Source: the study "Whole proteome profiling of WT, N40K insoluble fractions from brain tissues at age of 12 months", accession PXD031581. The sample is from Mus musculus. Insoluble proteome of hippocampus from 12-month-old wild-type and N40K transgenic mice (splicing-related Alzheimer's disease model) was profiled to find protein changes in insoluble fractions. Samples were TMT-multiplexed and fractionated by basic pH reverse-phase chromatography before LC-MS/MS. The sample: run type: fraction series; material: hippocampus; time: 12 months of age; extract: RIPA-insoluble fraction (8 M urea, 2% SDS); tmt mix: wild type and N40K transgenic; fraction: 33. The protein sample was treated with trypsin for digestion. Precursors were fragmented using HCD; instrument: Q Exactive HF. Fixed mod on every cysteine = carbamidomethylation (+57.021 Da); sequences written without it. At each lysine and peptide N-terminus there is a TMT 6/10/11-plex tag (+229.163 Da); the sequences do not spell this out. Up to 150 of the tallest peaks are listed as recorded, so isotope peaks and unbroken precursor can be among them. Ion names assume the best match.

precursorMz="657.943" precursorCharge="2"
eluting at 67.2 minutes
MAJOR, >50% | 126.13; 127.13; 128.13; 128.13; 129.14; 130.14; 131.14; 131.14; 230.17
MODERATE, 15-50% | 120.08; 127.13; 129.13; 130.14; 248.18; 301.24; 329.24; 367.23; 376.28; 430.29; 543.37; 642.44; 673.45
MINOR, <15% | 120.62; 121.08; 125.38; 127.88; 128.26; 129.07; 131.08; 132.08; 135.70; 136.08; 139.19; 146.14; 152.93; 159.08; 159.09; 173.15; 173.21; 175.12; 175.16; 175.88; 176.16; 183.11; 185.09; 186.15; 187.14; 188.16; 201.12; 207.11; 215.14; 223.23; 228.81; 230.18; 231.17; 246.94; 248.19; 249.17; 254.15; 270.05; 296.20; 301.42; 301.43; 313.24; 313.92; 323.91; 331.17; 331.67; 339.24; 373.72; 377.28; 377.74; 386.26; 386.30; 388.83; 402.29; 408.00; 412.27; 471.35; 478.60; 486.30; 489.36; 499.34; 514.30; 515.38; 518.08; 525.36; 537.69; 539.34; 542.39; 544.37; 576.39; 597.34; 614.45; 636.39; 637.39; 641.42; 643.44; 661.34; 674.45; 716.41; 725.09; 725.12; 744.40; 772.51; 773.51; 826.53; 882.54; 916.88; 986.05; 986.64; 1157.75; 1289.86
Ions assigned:
mz,ion
126.13,reporter
127.13,reporter
127.13,reporter
128.13,reporter
128.13,reporter
129.13,reporter
129.14,reporter
130.14,reporter
130.14,reporter
131.14,reporter
131.14,reporter
230.17,tag ion
231.17,tag ion+i
301.24,a1
329.24,b1
376.28,y1
377.28,y1+i
402.29,a2
412.27,b2-18
430.29,b2
471.35,y2-18
489.36,y2
515.38,a3
525.36,b3-18
543.37,b3
544.37,b3+i
576.39,y3
614.45,a4
642.44,b4
643.44,b4+i
673.45,y4
674.45,y4+i
772.51,y5
773.51,y5+i
826.53,b6
986.64,y7
Assignment: VTIVPSIK (confidence 0.99)
Modifications: only the fixed ones; Chemical formula: C56[13C]8H113N11[15N]2O15; Matched intensity: 75%; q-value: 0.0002; From protein: SID1 transmembrane family member 1 (Sidt1, Q6AXF6); Observed mass: 1313.871 Da; Order not shown by the fragments: none